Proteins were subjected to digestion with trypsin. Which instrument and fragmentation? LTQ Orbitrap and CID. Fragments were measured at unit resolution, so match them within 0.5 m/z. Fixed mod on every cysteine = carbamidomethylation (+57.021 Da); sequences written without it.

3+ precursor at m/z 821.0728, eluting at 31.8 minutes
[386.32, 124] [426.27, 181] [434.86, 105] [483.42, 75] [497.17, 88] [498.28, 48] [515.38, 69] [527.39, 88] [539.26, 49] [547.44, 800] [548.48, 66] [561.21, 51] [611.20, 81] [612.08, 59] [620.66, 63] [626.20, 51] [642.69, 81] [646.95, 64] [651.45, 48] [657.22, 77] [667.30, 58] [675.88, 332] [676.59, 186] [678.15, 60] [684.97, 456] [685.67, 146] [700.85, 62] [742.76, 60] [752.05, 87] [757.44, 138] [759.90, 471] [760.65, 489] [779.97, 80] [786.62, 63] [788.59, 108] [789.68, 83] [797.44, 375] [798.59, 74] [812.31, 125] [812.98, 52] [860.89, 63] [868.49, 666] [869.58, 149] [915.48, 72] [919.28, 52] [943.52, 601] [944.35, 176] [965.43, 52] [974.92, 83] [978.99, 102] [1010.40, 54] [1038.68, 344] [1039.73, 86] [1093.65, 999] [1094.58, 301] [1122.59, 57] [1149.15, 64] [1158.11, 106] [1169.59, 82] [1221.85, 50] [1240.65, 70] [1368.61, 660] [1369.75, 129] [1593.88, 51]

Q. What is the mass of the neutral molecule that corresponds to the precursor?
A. Neutral mass = 3 × (m/z − 1.00728) = 2460.197 Da.

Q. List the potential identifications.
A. KQETQQAEPEAQPQPEQQPAAK, 0.99

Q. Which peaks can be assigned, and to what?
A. 386.32 -> y4, 868.49 -> y8, 434.86 -> y8++, 1093.65 -> y10, 547.44 -> y10++, 611.20 -> y11++, 646.95 -> y12++, 759.90 -> y14++, 943.52 -> b8, 1169.59 -> b10, 1240.65 -> b11, 1368.61 -> b12, 684.97 -> b12++, 1593.88 -> b14, 797.44 -> b14++, 974.92 -> b17++, 1122.59 -> b20++, 978.99 -> y18-H2O++, 675.88 -> b12-H2O++, 788.59 -> b14-H2O++, 1149.15 -> b21-H2O++, 1038.68 -> y19++ or b18++, 1158.11 -> b21++ or y21-H2O++, 869.58 -> y8 isotope, 944.35 -> b8 isotope, 1094.58 -> y10 isotope, 1369.75 -> b12 isotope

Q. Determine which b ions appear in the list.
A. b8, b10, b11, b12, b14, b17 and b20.

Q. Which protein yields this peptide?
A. OmpA family protein (GUK36_04320, A0A444I6P7, Rhizobium leguminosarum), residues 159 to 180 (not unique: other genes encoding it, 2).

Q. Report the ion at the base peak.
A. The peak at m/z 1093.65 comes from y10, that is, the last 10 residues (PQPEQQPAAK), charge 1+.